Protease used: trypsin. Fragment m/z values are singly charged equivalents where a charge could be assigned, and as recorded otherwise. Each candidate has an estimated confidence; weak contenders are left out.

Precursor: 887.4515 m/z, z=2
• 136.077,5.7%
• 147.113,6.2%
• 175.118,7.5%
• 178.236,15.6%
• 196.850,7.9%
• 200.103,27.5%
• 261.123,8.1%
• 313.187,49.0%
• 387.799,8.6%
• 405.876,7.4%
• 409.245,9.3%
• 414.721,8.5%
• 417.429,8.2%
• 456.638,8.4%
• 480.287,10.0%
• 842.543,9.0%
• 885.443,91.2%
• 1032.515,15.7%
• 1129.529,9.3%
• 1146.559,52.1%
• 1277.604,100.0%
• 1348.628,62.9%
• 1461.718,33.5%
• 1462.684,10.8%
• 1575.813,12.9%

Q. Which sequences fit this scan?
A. QALLAMNFPEEQLNR (prob. 0.99)

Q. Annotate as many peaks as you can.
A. 175.118 (y1) | 200.103 (b2) | 313.187 (b3) | 409.245 (b4-17) | 480.287 (b5-17) | 885.443 (y7) | 1032.515 (y8) | 1129.529 (y9-17) | 1146.559 (y9) | 1277.604 (y10) | 1348.628 (y11) | 1461.718 (y12)

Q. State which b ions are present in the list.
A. b2 and b3.